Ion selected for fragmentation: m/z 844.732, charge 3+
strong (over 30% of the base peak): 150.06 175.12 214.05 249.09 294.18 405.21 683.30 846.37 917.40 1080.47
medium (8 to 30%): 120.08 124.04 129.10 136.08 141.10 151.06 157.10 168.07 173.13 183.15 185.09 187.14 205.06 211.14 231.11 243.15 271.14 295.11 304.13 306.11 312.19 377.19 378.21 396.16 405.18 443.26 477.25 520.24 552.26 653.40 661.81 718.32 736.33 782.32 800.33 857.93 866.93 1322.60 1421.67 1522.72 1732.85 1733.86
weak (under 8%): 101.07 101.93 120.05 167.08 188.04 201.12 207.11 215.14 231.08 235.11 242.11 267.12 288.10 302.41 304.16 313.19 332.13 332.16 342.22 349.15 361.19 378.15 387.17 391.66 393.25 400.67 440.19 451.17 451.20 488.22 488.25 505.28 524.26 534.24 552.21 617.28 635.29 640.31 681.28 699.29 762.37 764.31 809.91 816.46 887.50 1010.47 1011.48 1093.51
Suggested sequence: TM[Oxidation]GVM[Oxidation]FTPLTVK[GG]YAYYDTER, confident
PTMs: oxidation on M2, oxidation on M5 and a diglycine remnant of ubiquitin on K12
Calculated monoisotopic mass: 2531.1712 Da
Explained intensity: 77%
Bonds covered: 17 of 19
Order not shown by the fragments: T1-M2, P8-L9
Fragment ions: y1 175.12 | y2 304.16 | y3 405.21 | y4 520.24 | y5 683.30 | y6 846.37 | y7 917.40 | y8 1080.47 | y9 1322.60 | y9^2 661.81 | y10 1421.67 | y11 1522.72 | y13 1732.85 | y13^2 866.93 | b2 249.09 | b3 306.11 | b4 405.18 | b5 552.21 | b6 699.29 | b7 800.33 | b9 1010.47 | y13-18^2 857.93 | b2-64 185.09 | b2-18 231.08 | b3-64 242.11 | b3-18 288.10 | b4-18 387.17 | b5-64 488.22 | b6-18 681.28 | b7-64 736.33 | b7-18 782.32 | b10-18 1093.51 | a4 377.19 | internal-GV-28 129.10 | internal-GV 157.10 | internal-TV-28 173.13 | internal-PL-28 183.15 | internal-LT-28 187.14 | internal-TV 201.12 | internal-M[Oxidation]G 205.06 | internal-YA-28 207.11 | internal-PL 211.14 | internal-LT 215.14 | internal-YA 235.11 | internal-M[Oxidation]F-28 267.12 | internal-TPL-18 294.18 | internal-M[Oxidation]F 295.11 | internal-M[Oxidation]GV 304.13 | internal-TPL 312.19 | internal-VK[GG] 342.22 | internal-M[Oxidation]FT-18 378.15 | internal-M[Oxidation]FT 396.16 | internal-TVK[GG] 443.26 | internal-M[Oxidation]GVM[Oxidation] 451.17 | internal-GVM[Oxidation]F 451.20 | internal-K[GG]YA 477.25 | internal-VK[GG]Y 505.28 | internal-K[GG]YAY 640.31 | internal-PLTVK[GG] 653.40 | internal-PLTVK[GG]Y 816.46 | F immonium 120.08 | Y immonium 136.08 | b9 iso1 1011.48 | y13 iso1 1733.86

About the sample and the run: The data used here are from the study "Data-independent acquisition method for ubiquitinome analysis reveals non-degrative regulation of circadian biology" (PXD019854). Organism: Homo sapiens. Sample conditions: strain: U2OS; material: cells; treatment: MG132 (proteasome inhibitor); dose: 10 µM; time: 4 h; medium: DMEM with 10% fetal bovine serum; extract: diGly (K-ε-GG) antibody enrichment; fraction: pool P2. For digestion, trypsin was used. Instrument and fragmentation method: Q Exactive, HCD.